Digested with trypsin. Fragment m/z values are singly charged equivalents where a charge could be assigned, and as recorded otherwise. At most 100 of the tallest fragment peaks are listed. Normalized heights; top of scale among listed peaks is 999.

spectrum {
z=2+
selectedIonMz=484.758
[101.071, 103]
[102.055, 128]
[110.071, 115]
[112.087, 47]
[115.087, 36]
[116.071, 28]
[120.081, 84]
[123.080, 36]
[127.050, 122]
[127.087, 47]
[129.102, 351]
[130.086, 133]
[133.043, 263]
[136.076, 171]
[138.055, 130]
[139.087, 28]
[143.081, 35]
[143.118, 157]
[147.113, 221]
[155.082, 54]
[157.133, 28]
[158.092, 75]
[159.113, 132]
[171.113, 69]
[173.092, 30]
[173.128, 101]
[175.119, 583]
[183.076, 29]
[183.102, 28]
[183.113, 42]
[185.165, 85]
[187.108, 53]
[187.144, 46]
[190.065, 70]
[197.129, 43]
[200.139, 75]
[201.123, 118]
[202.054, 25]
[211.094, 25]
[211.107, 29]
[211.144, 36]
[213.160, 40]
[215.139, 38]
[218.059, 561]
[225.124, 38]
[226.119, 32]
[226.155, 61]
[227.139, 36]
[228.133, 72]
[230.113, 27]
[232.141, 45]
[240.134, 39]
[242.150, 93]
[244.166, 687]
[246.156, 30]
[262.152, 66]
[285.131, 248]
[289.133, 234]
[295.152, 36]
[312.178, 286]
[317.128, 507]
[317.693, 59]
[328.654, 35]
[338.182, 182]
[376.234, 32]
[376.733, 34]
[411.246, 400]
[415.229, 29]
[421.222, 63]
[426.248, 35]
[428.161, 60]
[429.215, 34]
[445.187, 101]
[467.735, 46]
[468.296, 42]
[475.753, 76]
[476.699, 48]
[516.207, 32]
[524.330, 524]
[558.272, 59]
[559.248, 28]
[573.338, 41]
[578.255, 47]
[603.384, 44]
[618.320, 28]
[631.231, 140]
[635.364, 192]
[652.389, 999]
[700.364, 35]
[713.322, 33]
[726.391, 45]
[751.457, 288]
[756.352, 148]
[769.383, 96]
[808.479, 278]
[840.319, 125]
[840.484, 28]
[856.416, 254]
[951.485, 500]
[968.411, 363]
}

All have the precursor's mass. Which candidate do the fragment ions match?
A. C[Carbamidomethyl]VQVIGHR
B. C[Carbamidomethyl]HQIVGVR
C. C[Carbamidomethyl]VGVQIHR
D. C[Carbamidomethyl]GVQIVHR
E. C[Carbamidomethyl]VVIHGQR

Candidate D. How many b and y ions does each candidate match? 3 for A, 2 for B, 5 for C, 12 for D and 2 for E.

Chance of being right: 99%
Annotation:
ion	m/z
imm(Q)	101.071
imm(H)	110.071
imm(R-NH3)	112.087
a1	133.043
y1-NH3	158.092
y1	175.119
internal IV-CO	185.165
a2	190.065
internal VQ-CO	200.139
internal IV	213.160
b2	218.059
internal VQ	228.133
internal QI	242.150
a3	289.133
y2-NH3	295.152
y2	312.178
b3	317.128
y6²⁺	376.234
y3	411.246
b4-NH3	428.161
b4	445.187
precursor-H2O²⁺	475.753
y4	524.330
b5	558.272
y5-NH3	635.364
y5	652.389
y6	751.457
y7	808.479